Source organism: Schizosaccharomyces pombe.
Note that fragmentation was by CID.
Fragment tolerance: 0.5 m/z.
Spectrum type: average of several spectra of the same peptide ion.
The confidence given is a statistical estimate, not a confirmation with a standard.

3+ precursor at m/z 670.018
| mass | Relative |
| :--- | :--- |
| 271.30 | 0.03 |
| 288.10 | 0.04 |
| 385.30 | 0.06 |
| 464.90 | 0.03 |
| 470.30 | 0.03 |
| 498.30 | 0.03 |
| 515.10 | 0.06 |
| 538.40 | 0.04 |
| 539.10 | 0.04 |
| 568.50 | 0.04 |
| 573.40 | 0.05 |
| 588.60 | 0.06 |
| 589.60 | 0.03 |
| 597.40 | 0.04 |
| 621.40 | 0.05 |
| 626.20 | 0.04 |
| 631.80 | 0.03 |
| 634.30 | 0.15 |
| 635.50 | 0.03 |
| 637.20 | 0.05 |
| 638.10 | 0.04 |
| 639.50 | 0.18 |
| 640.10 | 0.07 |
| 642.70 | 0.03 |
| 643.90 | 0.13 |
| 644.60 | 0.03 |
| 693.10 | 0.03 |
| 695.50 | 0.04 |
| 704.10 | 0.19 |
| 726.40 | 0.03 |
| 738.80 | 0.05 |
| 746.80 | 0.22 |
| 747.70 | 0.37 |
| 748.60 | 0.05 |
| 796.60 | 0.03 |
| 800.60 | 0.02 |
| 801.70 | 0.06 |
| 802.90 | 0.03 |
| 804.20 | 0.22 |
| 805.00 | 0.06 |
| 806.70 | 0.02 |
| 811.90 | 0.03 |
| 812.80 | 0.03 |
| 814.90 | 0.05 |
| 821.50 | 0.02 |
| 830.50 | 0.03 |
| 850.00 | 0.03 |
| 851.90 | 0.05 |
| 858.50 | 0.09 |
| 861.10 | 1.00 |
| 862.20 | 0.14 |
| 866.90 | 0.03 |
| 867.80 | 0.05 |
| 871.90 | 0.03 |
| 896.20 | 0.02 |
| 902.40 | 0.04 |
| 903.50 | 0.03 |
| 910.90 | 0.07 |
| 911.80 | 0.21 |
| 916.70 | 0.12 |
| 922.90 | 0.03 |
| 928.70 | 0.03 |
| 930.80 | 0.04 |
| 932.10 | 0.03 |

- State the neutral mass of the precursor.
  M = (m/z − 1.00728) × 3 = 2007.032 Da.

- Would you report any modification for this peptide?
  None to report.

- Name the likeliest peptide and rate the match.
  1. WTNLSETTFVQKPTIDK (99%)

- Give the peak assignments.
  b2 at 288.10, y5 at 573.40, y11++ at 639.50, y12++ at 704.10, y13++ at 747.70, y14++ at 804.20, y15++ at 861.10, y16++ at 911.80

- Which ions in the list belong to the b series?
  b2.